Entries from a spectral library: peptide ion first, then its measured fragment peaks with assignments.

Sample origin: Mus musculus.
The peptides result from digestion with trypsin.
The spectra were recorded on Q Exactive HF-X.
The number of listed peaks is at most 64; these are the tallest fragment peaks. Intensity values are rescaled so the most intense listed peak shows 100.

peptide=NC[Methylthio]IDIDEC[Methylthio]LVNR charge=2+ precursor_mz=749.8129
[101.071, 7]
[110.072, 15]
[110.263, 6]
[120.081, 12]
[122.010, 9]
[129.012, 9]
[129.103, 9]
[130.021, 8]
[171.022, 14]
[175.119, 25] "y1+"
[188.046, 42]
[208.180, 8]
[219.027, 7]
[236.052, 67] "a2+"
[245.757, 8]
[261.913, 7]
[264.047, 63] "b2+"
[265.263, 7]
[275.173, 8]
[277.068, 13]
[277.075, 2]
[289.161, 15] "y2+"
[340.186, 8]
[377.130, 29] "b3+"
[378.114, 9] "int. C[Methylthio]ID"
[390.152, 21]
[435.701, 8]
[498.777, 14]
[501.316, 7] "y4+"
[573.221, 8]
[650.310, 20] "y5+"
[678.854, 39]
[695.864, 9]
[696.865, 69]
[779.351, 29] "y6+"
[894.384, 65] "y7+"
[996.548, 82]
[1007.467, 46] "y8+"
[1109.633, 8]
[1122.492, 100] "y9+"
[1235.572, 20] "y10+"
Conf.: secure

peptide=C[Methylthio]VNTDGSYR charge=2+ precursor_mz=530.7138
[102.056, 2]
[112.088, 2] "imm(R-NH3)"
[118.069, 3]
[122.010, 8] "a1+"
[126.092, 2]
[128.053, 2]
[136.075, 2] "imm(Y)"
[143.082, 11]
[150.004, 3]
[155.082, 2]
[158.093, 3] "y1-NH3+"
[171.077, 35]
[173.075, 34]
[175.119, 11] "y1+"
[176.056, 6]
[188.104, 3] "int. NT-CO"
[198.087, 3] "int. NT-H2O"
[213.488, 7]
[216.098, 5] "int. NT"
[221.078, 100] "a2+"
[249.073, 10] "b2+"
[272.124, 5]
[300.120, 16]
[320.190, 2]
[321.156, 5] "y2-NH3+"
[329.195, 3]
[338.183, 4] "y2+"
[340.654, 2] "y6-H2O++"
[348.698, 2]
[375.165, 4]
[380.194, 6]
[397.675, 4] "y7-H2O++"
[398.168, 3] "y7-NH3++"
[424.527, 2]
[465.211, 3] "y4-NH3+"
[482.236, 50] "y4+"
[579.253, 2] "y5-H2O+"
[597.264, 26] "y5+"
[695.383, 9]
[696.387, 16]
[698.312, 20] "y6+"
[708.294, 3]
[760.384, 10]
[760.387, 13]
[794.342, 8] "y7-H2O+"
[795.330, 18] "y7-NH3+"
[812.356, 48] "y7+"
[882.442, 3]
Conf.: secure

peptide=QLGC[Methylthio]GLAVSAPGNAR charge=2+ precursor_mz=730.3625
[100.296, 14]
[103.388, 13]
[105.727, 13]
[110.924, 15]
[112.066, 13]
[127.087, 15]
[156.597, 12]
[197.129, 15]
[203.153, 13]
[214.155, 35] "a2+"
[216.782, 12]
[225.123, 25] "b2-NH3+"
[242.151, 22] "b2+"
[331.795, 12]
[375.234, 16]
[492.257, 50]
[497.247, 17] "y5-NH3+"
[514.274, 47] "y5+"
[536.776, 14]
[573.257, 14]
[585.309, 28] "y6+"
[601.248, 20] "b6-NH3+"
[672.345, 100] "y7+"
[708.261, 15]
[756.993, 15]
[771.411, 72] "y8+"
[842.447, 75] "y9+"
[867.469, 33]
[1012.556, 17] "y11+"
[1028.230, 16]
[1037.564, 17]
[1046.481, 16]
[1218.570, 61] "y13+"
Conf.: secure